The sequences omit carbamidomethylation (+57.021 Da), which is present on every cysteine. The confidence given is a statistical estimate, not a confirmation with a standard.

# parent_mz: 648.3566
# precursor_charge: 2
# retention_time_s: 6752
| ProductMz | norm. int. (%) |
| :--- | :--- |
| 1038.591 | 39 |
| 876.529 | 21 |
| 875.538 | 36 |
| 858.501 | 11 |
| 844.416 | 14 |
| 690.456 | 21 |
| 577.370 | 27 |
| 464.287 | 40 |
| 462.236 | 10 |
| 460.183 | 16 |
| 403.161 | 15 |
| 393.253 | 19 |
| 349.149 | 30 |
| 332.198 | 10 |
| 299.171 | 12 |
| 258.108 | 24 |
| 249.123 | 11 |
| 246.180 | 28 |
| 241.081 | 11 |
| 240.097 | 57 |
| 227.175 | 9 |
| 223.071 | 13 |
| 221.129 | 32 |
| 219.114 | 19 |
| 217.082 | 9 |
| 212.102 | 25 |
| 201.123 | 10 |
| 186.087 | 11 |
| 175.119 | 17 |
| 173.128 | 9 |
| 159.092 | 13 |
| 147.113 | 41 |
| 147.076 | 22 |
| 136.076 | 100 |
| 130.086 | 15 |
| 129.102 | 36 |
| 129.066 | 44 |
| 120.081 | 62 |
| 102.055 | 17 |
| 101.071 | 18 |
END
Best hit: EQYGQILAFVK (confidence 0.99)
Calculated mass: 1294.6921 Da
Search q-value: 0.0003
Residues whose order the peaks leave open: E1-Q2, G4-Q5
Peak assignments: 101.071 Imm-Q; 102.055 a1; 120.081 Imm-F; 129.102 y1-H2O; 130.086 y1-NH3; 136.076 Imm-Y; 147.113 y1; 186.087 internal GQ; 219.114 internal AF; 227.175 internal IL; 240.097 b2-H2O; 241.081 b2-NH3; 246.180 y2; 258.108 b2; 299.171 internal GQI; 332.198 internal LAF; 349.149 internal QYG; 393.253 y3; 403.161 b3-H2O; 460.183 b4-H2O; 462.236 internal YGQI; 464.287 y4; 577.370 y5; 690.456 y6; 858.501 y8-NH3; 875.538 y8; 1038.591 y9

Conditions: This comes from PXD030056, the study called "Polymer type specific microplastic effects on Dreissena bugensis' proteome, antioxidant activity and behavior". The sample material stems from Dreissena rostriformis bugensis. The digest was prepared with trypsin. MS used: Q Exactive HF-X.